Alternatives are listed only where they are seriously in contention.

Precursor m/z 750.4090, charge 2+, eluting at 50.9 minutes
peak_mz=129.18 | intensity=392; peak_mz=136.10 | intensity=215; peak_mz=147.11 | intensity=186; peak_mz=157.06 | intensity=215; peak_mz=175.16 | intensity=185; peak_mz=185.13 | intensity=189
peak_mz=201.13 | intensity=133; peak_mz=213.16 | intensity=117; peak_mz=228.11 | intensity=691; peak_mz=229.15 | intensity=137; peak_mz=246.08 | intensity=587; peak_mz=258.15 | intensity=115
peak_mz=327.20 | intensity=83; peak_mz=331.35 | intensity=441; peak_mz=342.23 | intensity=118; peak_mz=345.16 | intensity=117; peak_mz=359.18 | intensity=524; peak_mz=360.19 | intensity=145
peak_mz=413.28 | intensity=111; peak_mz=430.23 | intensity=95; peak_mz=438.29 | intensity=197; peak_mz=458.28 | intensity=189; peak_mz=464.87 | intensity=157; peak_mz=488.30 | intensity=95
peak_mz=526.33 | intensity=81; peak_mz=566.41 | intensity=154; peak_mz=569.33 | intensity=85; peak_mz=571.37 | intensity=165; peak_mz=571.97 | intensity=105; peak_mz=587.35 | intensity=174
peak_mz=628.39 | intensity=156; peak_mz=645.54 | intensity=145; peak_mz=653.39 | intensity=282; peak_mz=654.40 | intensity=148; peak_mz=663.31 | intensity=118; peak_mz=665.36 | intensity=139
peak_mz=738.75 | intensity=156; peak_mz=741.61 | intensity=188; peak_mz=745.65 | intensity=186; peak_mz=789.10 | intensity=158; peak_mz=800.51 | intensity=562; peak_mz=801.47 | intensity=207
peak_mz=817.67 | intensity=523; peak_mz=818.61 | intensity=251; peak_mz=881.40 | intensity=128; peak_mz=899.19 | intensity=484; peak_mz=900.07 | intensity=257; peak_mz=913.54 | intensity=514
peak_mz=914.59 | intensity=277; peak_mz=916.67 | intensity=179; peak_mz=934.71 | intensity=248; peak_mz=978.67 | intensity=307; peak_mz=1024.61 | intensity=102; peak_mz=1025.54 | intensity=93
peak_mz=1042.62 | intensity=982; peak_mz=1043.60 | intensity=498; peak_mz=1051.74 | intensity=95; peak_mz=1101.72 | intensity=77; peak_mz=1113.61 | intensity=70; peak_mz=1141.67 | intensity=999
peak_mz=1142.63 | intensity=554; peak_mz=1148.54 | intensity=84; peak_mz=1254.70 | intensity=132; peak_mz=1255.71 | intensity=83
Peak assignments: 438.29 (y3), 566.41 (y4), 653.39 (y5), 800.51 (y6), 913.54 (y7), 1042.62 (y8), 1141.67 (y9), 571.37 (y9(2+)), 1254.70 (y10), 175.16 (b2), 246.08 (b3), 359.18 (b4), 458.28 (b5), 587.35 (b6), 129.18 (y1-H2O), 258.15 (y2-NH3), 1024.61 (y8-H2O), 157.06 (b2-H2O), 228.11 (b3-H2O), 569.33 (b6-H2O), 430.23 (a5), 147.11 (y1 or a2), 741.61 (precursor-H2O(2+)), 136.10 (Imm-Y), 360.19 (b4 M+1), 654.40 (y5 M+1), 801.47 (y6 M+1), 914.59 (y7 M+1), 1043.60 (y8 M+1), 1142.63 (y9 M+1), 1255.71 (y10 M+1)
Sequences that fit:
#1 SSAIVEIFSKYQK 99%
Molecular formula: C69H110N16O21; Error: +0.2 ppm; Intensity explained: 63%; Protein: LIM domain and actin-binding protein 1 (Lima1, Q9ERG0); Stretches of unproven order: Y11-K13

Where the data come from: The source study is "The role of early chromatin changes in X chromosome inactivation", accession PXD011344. The sample was sourced from Mus musculus. The sample: strain: TX1072 female embryonic stem cell line or derived clone; material: embryonic stem cell nuclear extract; extract: anti-FLAG immunoprecipitation, on-bead digest. Proteins were cut into peptides with trypsin. Instrument: Orbitrap Fusion, HCD. Low-resolution MS/MS; allow 0.5 m/z on fragment masses.